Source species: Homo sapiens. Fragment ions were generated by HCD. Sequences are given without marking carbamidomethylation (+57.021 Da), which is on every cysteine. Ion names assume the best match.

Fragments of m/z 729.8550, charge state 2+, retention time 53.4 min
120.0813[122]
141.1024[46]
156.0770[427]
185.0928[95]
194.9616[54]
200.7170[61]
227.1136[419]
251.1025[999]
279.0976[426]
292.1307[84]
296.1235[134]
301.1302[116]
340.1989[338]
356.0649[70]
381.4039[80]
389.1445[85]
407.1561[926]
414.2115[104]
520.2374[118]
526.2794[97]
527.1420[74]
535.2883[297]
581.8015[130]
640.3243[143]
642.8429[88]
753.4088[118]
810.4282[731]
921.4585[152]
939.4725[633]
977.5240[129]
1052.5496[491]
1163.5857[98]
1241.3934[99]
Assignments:
m/z 156.0770: y1
m/z 227.1136: y2
m/z 340.1989: y3
m/z 526.2794: y4
m/z 640.3243: y5
m/z 753.4088: y6
m/z 810.4282: y7
m/z 939.4725: y8
m/z 1052.5496: y9
m/z 279.0976: b2
m/z 407.1561: b3
m/z 520.2374: b4
m/z 921.4585: y8-H2O
m/z 1163.5857: y10-NH3
m/z 581.8015: y10-H2O++
m/z 389.1445: b3-H2O
m/z 251.1025: a2
m/z 292.1307: internal-YQ
m/z 301.1302: internal-NW
m/z 414.2115: internal-LNW
ID: DYQLEGLNWLAH
Probability correct: 99%
Calculated mass: 1457.6939 Da; Error: +1.0 ppm; Protein: Chromodomain-helicase-DNA-binding protein 2 (CHD2, O14647); Protein's organism: Homo sapiens; Stretches of unproven order: D1-Y2